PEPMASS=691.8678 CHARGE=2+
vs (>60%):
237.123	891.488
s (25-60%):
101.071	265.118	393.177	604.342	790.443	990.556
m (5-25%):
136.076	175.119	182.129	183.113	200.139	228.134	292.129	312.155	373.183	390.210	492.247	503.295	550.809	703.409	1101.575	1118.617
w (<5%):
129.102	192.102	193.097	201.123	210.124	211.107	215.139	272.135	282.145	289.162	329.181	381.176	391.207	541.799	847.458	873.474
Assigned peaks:
* 101.071 = imm Q
* 136.076 = imm Y
* 175.119 = y1+
* 183.113 = internal-VT-H2O
* 200.139 = internal-QV-CO
* 201.123 = internal-VT
* 215.139 = internal-TI
* 228.134 = internal-QV
* 237.123 = a2+
* 265.118 = b2+
* 272.135 = y2-NH3+
* 289.162 = y2+
* 292.129 = internal-YQ
* 329.181 = internal-QVT
* 373.183 = y3-NH3+
* 390.210 = y3+
* 393.177 = b3+
* 492.247 = b4+
* 503.295 = y4+
* 550.809 = y10-H2O++
* 604.342 = y5+
* 703.409 = y6+
* 790.443 = y7+
* 873.474 = y8-H2O+
* 891.488 = y8+
* 990.556 = y9+
* 1118.617 = y10+
Candidate: TYQVTSVTITNR
Assignment confidence: 99%
Other contenders: nothing close
Molecular formula: C59H99N17O21
Monoisotopic mass: 1381.7201 Da
Mass error: +0.7 ppm
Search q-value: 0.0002
Source protein: Uncharacterized protein isoform X1 (LOC106605344, A0A1S3RWS0)
Residues: 78-89
Organism: Salmo salar

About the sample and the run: Sample species: Salmo salar. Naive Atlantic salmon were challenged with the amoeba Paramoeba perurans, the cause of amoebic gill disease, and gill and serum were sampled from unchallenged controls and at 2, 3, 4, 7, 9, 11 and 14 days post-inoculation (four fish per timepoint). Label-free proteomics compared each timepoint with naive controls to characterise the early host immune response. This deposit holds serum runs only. Peptides were generated by digestion with trypsin. Tandem mass spectra were obtained on Q Exactive by means of HCD fragmentation.